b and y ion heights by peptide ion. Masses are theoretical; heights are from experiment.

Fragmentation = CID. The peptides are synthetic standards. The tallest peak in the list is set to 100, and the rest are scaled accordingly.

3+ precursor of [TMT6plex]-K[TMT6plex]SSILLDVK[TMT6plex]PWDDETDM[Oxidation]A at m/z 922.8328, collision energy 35
(381.250;2) = b3++
(437.792;3) = b4++
(494.334;7) = b5++
(550.876;6) = b6++
(587.428;2) = b1
(608.389;22) = b7++
(657.924;5) = b8++
(697.234;1) = y6
(726.829;2) = y10++
(761.492;1) = b3
(776.364;1) = y11++
(812.261;5) = y7
(833.877;2) = y12++
(836.552;100) = b9++
(874.576;3) = b4
(885.079;1) = b10++
(890.419;5) = y13++
(978.118;5) = b11++
(987.660;3) = b5
(1035.632;17) = b12++
(1093.145;7) = b13++
(1095.394;30) = y9
(1100.744;2) = b6
(1157.667;10) = b14++
(1208.191;3) = b15++
(1215.771;6) = b7
(1265.704;12) = b16++
(1314.840;2) = b8
(1452.651;2) = y10
(1551.720;3) = y11

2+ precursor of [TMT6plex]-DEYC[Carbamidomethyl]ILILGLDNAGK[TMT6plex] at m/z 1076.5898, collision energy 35
(345.197;9) = b1
(376.276;16) = y1
(433.297;16) = y2
(474.240;12) = b2
(504.334;9) = y3
(618.377;61) = y4
(637.303;15) = b3
(733.404;24) = y5
(758.442;4) = y12++
(797.334;41) = b4
(846.488;14) = y6
(903.510;100) = y7
(904.495;33) = y14++
(910.418;49) = b5
(1016.594;94) = y8
(1023.502;97) = b6
(1129.678;37) = y9
(1136.586;80) = b7
(1242.762;41) = y10
(1249.670;59) = b8
(1306.691;18) = b9
(1355.846;12) = y11
(1419.776;9) = b10
(1515.877;10) = y12
(1534.802;26) = b11
(1648.845;7) = b12
(1678.940;11) = y13
(1719.882;6) = b13
(1776.904;11) = b14
(1807.983;5) = y14

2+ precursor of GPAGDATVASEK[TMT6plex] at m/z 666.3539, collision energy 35
(226.119;2) = b3
(283.140;4) = b4
(376.276;68) = y1
(398.167;33) = b5
(432.255;1) = y6++
(467.774;1) = y7++
(469.204;17) = b6
(505.318;43) = y2
(525.287;2) = y8++
(553.798;4) = y9++
(570.252;22) = b7
(589.317;3) = y10++
(592.350;100) = y3
(637.843;11) = y11++
(663.387;5) = y4
(740.357;17) = b9
(762.456;72) = y5
(827.389;12) = b10
(863.504;51) = y6
(934.541;40) = y7
(956.432;18) = b11
(1049.568;8) = y8
(1106.589;10) = y9
(1177.626;7) = y10

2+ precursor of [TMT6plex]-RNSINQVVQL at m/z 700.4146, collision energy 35
(260.160;6) = y2
(359.229;5) = y3
(386.271;3) = b1
(458.297;12) = y4
(471.770;79) = b6++
(500.314;4) = b2
(521.304;66) = b7++
(570.838;80) = b8++
(586.356;2) = y5
(587.346;7) = b3
(634.867;100) = b9++
(814.473;11) = b5
(942.532;15) = b6
(1014.558;7) = y9
(1041.600;30) = b7
(1140.669;44) = b8

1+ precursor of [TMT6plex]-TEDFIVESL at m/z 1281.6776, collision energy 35
(460.260;6) = b2
(575.287;63) = b3
(722.356;53) = b4
(835.440;82) = b5
(934.508;75) = b6
(1063.551;100) = b7
(1150.583;41) = b8

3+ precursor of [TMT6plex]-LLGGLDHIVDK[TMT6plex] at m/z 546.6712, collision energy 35
(376.276;13) = y1
(420.761;8) = y5++
(468.279;100) = b7++
(478.274;1) = y6++
(491.303;22) = y2
(524.821;40) = b8++
(534.816;2) = y7++
(574.355;16) = b9++
(590.371;66) = y3
(591.838;16) = y9++
(631.869;9) = b10++
(648.380;1) = y10++
(683.465;2) = b5
(703.455;14) = y4
(798.492;18) = b6
(935.551;5) = b7

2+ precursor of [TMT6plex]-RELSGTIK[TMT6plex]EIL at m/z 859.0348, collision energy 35
(386.271;5) = b1
(501.823;2) = y7++
(515.314;4) = b2
(601.882;1) = y9++
(628.398;3) = b3
(672.424;26) = b8++
(715.430;6) = b4
(731.486;8) = y4
(736.945;100) = b9++
(772.451;10) = b5
(793.488;60) = b10++
(844.570;4) = y5
(945.618;1) = y6
(986.583;4) = b7
(1002.640;4) = y7
(1089.672;5) = y8
(1202.756;7) = y9
(1331.798;9) = y10

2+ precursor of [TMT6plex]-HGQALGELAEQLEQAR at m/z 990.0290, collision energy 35
(367.229;26) = b1
(374.215;15) = y3
(424.251;13) = b2
(503.257;9) = y4
(518.293;7) = b8++
(529.285;1) = y9++
(552.309;53) = b3
(553.811;13) = b9++
(616.341;12) = y5
(618.333;4) = b10++
(622.318;2) = y11++
(623.346;54) = b4
(682.362;18) = b11++
(736.430;54) = b5
(738.904;4) = b12++
(744.400;47) = y6
(778.407;1) = y14++
(793.452;23) = b6
(803.425;3) = b13++
(867.455;8) = b14++
(873.442;23) = y7
(902.973;11) = b15++
(922.494;60) = b7
(944.480;45) = y8
(1035.578;28) = b8
(1057.564;52) = y9
(1106.616;27) = b9
(1186.606;18) = y10
(1235.658;44) = b10
(1243.628;100) = y11
(1356.712;47) = y12
(1363.717;26) = b11
(1427.749;39) = y13
(1476.801;14) = b12
(1555.807;10) = y14
(1605.843;21) = b13
(1612.829;87) = y15
(1733.902;7) = b14
(1804.939;16) = b15

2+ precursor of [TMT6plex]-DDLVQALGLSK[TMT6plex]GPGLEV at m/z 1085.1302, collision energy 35
(345.197;8) = b1
(460.224;41) = b2
(514.287;5) = y5
(571.309;9) = y6
(573.308;22) = b3
(672.377;37) = b4
(685.416;3) = y12++
(798.980;2) = y14++
(799.980;20) = b11++
(800.435;61) = b5
(828.490;34) = b12++
(855.522;5) = y15++
(871.472;56) = b6
(877.017;2) = b13++
(905.527;29) = b14++
(913.035;2) = y16++
(928.567;22) = y7
(962.069;46) = b15++
(984.556;55) = b7
(1015.599;44) = y8
(1026.591;100) = b16++
(1041.578;30) = b8
(1128.683;12) = y9
(1154.662;25) = b9
(1185.704;67) = y10
(1241.694;11) = b10
(1298.788;29) = y11
(1369.825;24) = y12
(1497.884;18) = y13
(1596.952;10) = y14
(1598.952;11) = b11
(1655.973;7) = b12
(1710.036;13) = y15
(1825.063;6) = y16

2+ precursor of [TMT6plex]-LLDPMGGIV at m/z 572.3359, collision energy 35
(456.338;13) = b2
(688.333;7) = y7
(799.459;7) = b5
(913.501;100) = b7

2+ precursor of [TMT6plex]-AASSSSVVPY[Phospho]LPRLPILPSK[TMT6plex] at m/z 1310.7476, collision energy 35
(376.276;2) = y1
(459.276;4) = b3
(463.308;2) = y2
(546.308;4) = b4
(560.361;26) = y3
(633.341;8) = b5
(673.445;15) = y4
(720.373;21) = b6
(786.529;1) = y5
(803.470;2) = y11++
(812.919;1) = b13++
(819.441;43) = b7
(851.997;9) = y12++
(869.461;4) = b14++
(883.581;24) = y6
(901.531;6) = y13++
(917.987;5) = b15++
(918.509;100) = b8
(951.065;2) = y14++
(974.529;3) = b16++
(994.581;2) = y15++
(996.665;12) = y7
(1015.562;2) = b9
(1031.071;6) = b17++
(1038.097;2) = y16++
(1079.597;2) = b18++
(1081.613;6) = y17++
(1123.113;5) = b19++
(1125.129;3) = y18++
(1152.767;3) = y8
(1160.648;9) = y19++
(1249.819;40) = y9
(1258.592;10) = b10
(1362.903;11) = y10
(1371.676;9) = b11
(1605.933;23) = y11
(1624.830;10) = b13
(1702.986;93) = y12
(1737.914;19) = b14
(1802.054;20) = y13
(1901.123;4) = y14
(1948.051;12) = b16
(1988.155;3) = y15

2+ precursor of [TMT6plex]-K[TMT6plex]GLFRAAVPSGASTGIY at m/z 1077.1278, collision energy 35
(540.266;3) = y5
(587.428;10) = b1
(644.450;3) = b2
(651.427;11) = b8++
(699.953;3) = b9++
(743.469;4) = b10++
(757.534;4) = b3
(771.980;9) = b11++
(807.498;14) = b12++
(851.014;19) = b13++
(852.410;28) = y9
(901.538;13) = b14++
(904.602;25) = b4
(930.049;100) = b15++
(951.478;4) = y10
(986.591;78) = b16++
(1022.515;2) = y11
(1060.703;10) = b5
(1131.740;2) = b6
(1202.777;11) = b7
(1249.654;3) = y13
(1301.846;67) = b8
(1396.722;6) = y14
(1398.899;1) = b9
(1485.931;2) = b10
(1509.806;1) = y15
(1542.952;1) = b11
(1566.828;11) = y16
(1613.989;3) = b12
(1701.021;2) = b13